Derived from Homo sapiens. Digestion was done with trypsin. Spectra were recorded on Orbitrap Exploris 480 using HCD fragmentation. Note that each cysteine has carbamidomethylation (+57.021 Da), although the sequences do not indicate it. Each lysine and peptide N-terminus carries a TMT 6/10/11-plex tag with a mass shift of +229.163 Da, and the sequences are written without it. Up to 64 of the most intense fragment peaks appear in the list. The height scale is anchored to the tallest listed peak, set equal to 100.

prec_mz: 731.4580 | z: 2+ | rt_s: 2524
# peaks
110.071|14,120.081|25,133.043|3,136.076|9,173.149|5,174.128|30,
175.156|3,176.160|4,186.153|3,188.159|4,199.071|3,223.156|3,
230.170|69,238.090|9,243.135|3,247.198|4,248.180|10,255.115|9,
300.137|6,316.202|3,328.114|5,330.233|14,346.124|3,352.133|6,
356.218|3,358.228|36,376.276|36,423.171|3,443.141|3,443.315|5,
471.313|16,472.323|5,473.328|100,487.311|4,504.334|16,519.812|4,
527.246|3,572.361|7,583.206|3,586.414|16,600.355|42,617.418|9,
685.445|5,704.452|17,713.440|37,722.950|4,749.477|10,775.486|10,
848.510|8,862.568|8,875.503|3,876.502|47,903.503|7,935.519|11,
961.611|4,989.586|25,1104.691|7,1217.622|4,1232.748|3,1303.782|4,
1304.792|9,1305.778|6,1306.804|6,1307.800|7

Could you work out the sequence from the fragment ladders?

Neutral mass 1460.901 Da (precursor m/z 731.4580, 2+).

Reading from the C-terminal end, the y series starts at water plus a proton (19.018):
y1 376.276: +357.258 = K(+229.16)
y2 473.328: +97.052 = P
y3 586.414: +113.086 = L/I
y4 749.477: +163.063 = Y
y5 862.568: +113.091 = L/I
y7 1104.691: +242.123 = a gap, perhaps E + L/I
Taking the last y ion from MH+ leaves 357.22 = Q with the terminal +229.16

b ions, from the N-terminus, starting at a proton (1.007):
b1 358.228: +357.221 = Q with the terminal +229.16
b2 471.313: +113.085 = L/I
b3 600.355: +129.042 = E
b4 713.440: +113.085 = L/I
b5 876.502: +163.062 = Y
b6 989.586: +113.084 = L/I
From the last b ion to the whole peptide (MH+, less water): 454.31 = a gap, perhaps K(+229.16) + P

The match is the peptide QLELYLPK. Its calculated mass is 1460.901 Da. The steps do not tell L from I, so the letters chosen there are not shown by the ladders.

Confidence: 99%
Interpreted peaks: {"immonium Y": 136.076, "whole tag": 230.170, "int. LE": 243.135, "a1": 330.233, "int. LEL": 356.218, "b1": 358.228, "y1": 376.276, "a2": 443.315, "b2": 471.313, "y2": 473.328, "a3": 572.361, "y3": 586.414, "b3": 600.355, "a4": 685.445, "b4": 713.440, "precursor-17(2+)": 722.950, "y4": 749.477, "a5": 848.510, "y5": 862.568, "b5": 876.502, "b6": 989.586, "y7": 1104.691}